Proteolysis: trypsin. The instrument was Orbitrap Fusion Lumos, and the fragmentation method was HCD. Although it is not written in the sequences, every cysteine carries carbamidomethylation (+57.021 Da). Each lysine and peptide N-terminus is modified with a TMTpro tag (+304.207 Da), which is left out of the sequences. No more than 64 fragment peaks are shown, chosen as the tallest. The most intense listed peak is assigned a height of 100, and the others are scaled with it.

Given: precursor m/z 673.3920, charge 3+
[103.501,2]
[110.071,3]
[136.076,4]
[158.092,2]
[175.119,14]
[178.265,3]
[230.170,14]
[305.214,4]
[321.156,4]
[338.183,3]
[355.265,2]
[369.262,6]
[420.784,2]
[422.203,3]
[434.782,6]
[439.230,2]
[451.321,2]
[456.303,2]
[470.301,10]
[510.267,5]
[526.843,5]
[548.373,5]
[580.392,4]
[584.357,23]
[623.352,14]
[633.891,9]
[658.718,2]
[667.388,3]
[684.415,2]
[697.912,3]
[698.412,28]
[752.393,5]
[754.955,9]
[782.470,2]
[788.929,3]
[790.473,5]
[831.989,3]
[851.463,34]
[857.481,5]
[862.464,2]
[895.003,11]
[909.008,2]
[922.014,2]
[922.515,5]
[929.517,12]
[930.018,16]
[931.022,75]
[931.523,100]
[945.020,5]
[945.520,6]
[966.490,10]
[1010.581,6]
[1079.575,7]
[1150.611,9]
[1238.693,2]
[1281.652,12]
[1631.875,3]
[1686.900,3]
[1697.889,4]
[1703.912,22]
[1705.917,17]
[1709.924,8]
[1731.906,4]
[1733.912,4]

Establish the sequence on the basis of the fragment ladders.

The precursor's neutral mass is 2017.154 Da, given m/z 673.3920 and charge 3+.

y series (read from the C-terminus; start 19.018, water plus a proton):
y1 175.119: +156.101 = R
y2 338.183: +163.064 = Y
y3 439.230: +101.047 = T
y4 510.267: +71.037 = A
y5 623.352: +113.085 = L/I
y6 752.393: +129.041 = E
y7 851.463: +99.070 = V
y8 966.490: +115.027 = D
y9 1079.575: +113.085 = L/I
y10 1150.611: +71.036 = A
y11 1281.652: +131.041 = M
Step from the last y ion to MH+: 736.51 = K(+304.21) with the terminal +304.21

KMALDVEIATYR, calculated mass 2017.153 Da, is the peptide that was matched. Caveat: nothing in these steps tells L from I.

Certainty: 0.99
Interpreted peaks: 175.119 y1 | 338.183 y2 | 439.230 y3 | 510.267 y4 | 623.352 y5 | 752.393 y6 | 851.463 y7 | 966.490 y8 | 1079.575 y9 | 1150.611 y10 | 1281.652 y11 | 369.262 b1(2+) | 434.782 b2(2+) | 470.301 b3(2+) | 526.843 b4(2+) | 584.357 b5(2+) | 633.891 b6(2+) | 698.412 b7(2+) | 754.955 b8(2+) | 790.473 b9(2+) | 158.092 y1-NH3 | 321.156 y2-NH3 | 422.203 y3-NH3 | 831.989 b10-H2O(2+) | 667.388 precursor-H2O(3+) | 136.076 imm(Y) | 305.214 tag ion